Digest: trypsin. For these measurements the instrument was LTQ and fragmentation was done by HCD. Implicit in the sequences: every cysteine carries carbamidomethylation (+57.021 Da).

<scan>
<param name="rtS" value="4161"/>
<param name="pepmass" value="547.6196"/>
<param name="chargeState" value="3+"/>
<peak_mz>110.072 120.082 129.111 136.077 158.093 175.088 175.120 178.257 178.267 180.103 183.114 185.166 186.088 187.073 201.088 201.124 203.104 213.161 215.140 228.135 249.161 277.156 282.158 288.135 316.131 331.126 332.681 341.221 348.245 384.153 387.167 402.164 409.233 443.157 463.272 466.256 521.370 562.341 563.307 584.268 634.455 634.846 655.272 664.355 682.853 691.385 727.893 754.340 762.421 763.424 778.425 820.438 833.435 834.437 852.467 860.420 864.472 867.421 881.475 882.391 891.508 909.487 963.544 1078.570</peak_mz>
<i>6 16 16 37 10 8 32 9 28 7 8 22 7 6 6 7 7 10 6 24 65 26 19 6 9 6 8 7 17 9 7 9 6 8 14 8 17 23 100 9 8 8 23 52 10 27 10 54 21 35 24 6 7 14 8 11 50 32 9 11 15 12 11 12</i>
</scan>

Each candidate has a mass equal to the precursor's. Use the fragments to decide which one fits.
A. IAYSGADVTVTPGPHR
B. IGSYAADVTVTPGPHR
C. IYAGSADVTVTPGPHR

Candidate C. Number of matched b and y ions: 11 for A, 11 for B and 13 for C.

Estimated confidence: 99%
Fragment annotation: 175.120: y1+ | 409.233: y3+ | 466.256: y4+ | 563.307: y5+ | 282.158: y5++ | 664.355: y6+ | 332.681: y6++ | 763.424: y7+ | 864.472: y8+ | 963.544: y9+ | 1078.570: y10+ | 682.853: y14++ | 277.156: b2+ | 158.093: y1-NH3+ | 860.420: b9-H2O+ | 249.161: a2+ | 183.114: internal VT-H2O | 187.073: internal AD | 201.124: internal VT | 331.126: internal GSAD | 110.072: imm(H) | 136.077: imm(Y)